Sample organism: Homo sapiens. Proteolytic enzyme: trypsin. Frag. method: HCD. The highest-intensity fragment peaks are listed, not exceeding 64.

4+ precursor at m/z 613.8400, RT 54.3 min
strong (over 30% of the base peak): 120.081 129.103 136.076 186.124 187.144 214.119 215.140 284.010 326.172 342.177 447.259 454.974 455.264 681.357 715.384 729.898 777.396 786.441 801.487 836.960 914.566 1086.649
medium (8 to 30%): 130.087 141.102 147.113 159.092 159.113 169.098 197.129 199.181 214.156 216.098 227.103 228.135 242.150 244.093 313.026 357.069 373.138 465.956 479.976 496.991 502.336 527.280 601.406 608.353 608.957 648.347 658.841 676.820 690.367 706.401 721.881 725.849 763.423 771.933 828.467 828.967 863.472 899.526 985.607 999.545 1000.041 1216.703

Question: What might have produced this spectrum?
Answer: NVQLPEVTINEETALAEVNLKK (confidence 99%)

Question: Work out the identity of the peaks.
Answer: 147.113: y1+, 502.336: y4+, 601.406: y5+, 801.487: y7+, 914.566: y8+, 985.607: y9+, 1086.649: y10+, 608.353: y11++, 729.898: y13++, 786.441: y14++, 836.960: y15++, 999.545: y18++, 214.119: b2+, 342.177: b3+, 455.264: b4+, 681.357: b6+, 129.103: y1-H2O+, 130.087: y1-NH3+, 863.472: b8-H2O+, 186.124: a2+, 187.144: internal TI-CO, 197.129: internal TI-H2O, 214.156: internal QL-CO, 215.140: internal TI, 216.098: internal NE-CO, 227.103: internal PE, 228.135: internal VQ, 242.150: internal QL, 244.093: internal NE, 326.172: internal PEV, 373.138: internal NEE, 1000.041: y18++ isotope